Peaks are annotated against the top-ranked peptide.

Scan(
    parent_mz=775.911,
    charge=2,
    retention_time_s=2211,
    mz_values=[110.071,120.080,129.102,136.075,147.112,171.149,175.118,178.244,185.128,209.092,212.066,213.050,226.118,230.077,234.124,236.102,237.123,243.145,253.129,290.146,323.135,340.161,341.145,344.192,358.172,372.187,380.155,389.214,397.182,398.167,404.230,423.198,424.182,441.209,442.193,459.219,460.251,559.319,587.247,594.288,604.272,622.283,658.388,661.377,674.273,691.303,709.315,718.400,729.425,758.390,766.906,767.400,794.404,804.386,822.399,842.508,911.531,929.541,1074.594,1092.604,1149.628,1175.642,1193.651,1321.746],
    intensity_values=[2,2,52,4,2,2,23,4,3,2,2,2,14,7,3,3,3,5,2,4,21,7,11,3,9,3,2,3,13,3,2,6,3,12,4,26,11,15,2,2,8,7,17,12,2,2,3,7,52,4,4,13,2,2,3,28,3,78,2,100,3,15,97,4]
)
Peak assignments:
  175.118 y1 +R
  290.146 y2 +D
  389.214 y3 +V
  460.251 y4 +A
  559.319 y5 +V
  658.388 y6 +V
  729.425 y7 +A
  842.508 y8 +I
  929.541 y9 +S
  1092.604 y10 +Y
  1193.651 y11 +T
  1321.746 y12 +K
  661.377 y12++
  718.400 y13++ +N
  230.077 b2 +DN
  358.172 b3 +K
  459.219 b4 +T
  622.283 b5 +Y
  709.315 b6 +S
  822.399 b7 +I
  372.187 y3-NH3
  911.531 y9-H2O
  1074.594 y10-H2O
  1175.642 y11-H2O
  212.066 b2-H2O
  213.050 b2-NH3
  340.161 b3-H2O
  341.145 b3-NH3
  441.209 b4-H2O
  442.193 b4-NH3
  604.272 b5-H2O
  691.303 b6-H2O
  804.386 b7-H2O
  594.288 a5
  794.404 a7
  766.906 p-H2O++
  767.400 p-NH3++
  185.128 internal IA
  243.145 internal NK
  344.192 internal NKT
  136.075 Y immonium
Proposed sequence: DNKTYSIAVVAVDR
Estimated confidence: 0.99
Elemental formula: C67H111N19O23 | Monoisotopic mass: 1549.8100 Da | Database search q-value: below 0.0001 | Observed mass: 1549.807 Da | Order taken from the database: none

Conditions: The material is from Prevotella intermedia ATCC 25611 = DSM 20706. Conditions of this sample: strain: ATCC 25611. The proteins were cleaved with trypsin. The spectra were recorded on Orbitrap Fusion Lumos.